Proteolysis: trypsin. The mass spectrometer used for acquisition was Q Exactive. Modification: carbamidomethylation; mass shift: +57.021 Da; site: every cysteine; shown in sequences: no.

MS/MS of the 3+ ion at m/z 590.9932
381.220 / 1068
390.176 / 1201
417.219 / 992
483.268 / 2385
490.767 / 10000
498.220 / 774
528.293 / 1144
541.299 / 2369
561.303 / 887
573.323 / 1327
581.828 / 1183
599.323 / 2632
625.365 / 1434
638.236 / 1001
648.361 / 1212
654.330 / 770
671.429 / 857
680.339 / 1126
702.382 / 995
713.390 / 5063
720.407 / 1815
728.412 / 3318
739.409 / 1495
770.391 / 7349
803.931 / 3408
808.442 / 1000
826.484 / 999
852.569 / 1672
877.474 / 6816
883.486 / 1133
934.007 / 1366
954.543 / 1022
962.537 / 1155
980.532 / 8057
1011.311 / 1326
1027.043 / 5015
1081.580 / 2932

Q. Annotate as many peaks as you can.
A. y3+ 381.220; y4+ 528.293; y5+ 599.323; y7+ 770.391; y8+ 883.486; y9+ 980.532; y9++ 490.767; y10+ 1081.580; y10++ 541.299; y12++ 648.361; b15++ 808.442; internal GNAF 390.176

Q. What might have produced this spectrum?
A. {"LSFQLTTPLGNAFKPH": "very strong, 99%"}

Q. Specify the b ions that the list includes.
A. b15.